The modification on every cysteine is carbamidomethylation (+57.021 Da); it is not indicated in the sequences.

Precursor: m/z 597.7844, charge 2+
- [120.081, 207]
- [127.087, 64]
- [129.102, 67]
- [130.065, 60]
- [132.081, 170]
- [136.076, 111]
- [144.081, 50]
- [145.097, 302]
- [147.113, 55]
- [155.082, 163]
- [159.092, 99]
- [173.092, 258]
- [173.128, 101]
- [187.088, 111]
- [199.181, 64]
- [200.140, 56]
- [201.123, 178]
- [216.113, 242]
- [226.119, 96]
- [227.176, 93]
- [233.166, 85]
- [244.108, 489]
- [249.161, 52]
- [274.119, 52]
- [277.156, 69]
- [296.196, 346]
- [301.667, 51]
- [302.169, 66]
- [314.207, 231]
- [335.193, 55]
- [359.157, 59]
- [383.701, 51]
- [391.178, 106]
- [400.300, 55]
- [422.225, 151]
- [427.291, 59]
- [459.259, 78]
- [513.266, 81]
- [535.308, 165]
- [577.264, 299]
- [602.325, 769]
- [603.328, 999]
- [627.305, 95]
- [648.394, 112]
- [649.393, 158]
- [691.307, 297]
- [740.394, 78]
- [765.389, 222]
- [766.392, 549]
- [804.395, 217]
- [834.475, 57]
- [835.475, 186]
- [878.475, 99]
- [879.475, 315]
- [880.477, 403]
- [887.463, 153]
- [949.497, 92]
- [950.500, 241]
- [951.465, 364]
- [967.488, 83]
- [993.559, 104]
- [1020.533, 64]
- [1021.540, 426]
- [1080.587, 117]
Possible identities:
#1 GWFINPM(+15.99)GEK (confident, 99%)
Modified residues: oxidation on M7
Theoretical neutral mass: 1193.5539 Da
Matched intensity: 24%
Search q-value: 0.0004
Peak identities: 120.081 immonium F, 129.102 y1-H2O, 147.113 y1, 159.092 immonium W, 216.113 a2, 244.108 b2, 391.178 b3, 513.266 y5-CH4SO, 577.264 y5, 691.307 y6, 740.394 y7-CH4SO, 804.395 y7, 887.463 y8-CH4SO, 951.465 y8
Looks chimeric with: ATADWLLSSTK (2+, m/z 596.81): 173.092 b2, 335.193 y3, 359.157 b4, 422.225 y4, 535.308 y5, 648.394 y6, 834.475 y7, 949.497 y8, 1020.533 y9

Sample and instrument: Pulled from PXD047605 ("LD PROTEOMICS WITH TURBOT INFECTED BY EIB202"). Sample source (organism): Scophthalmus maximus. Sample details: material: liver lipid droplets; time: 48 hours post-injection; treatment: PBS injection (control). Digestion enzyme: trypsin. The spectra come from Q Exactive HF, and fragmentation was by HCD.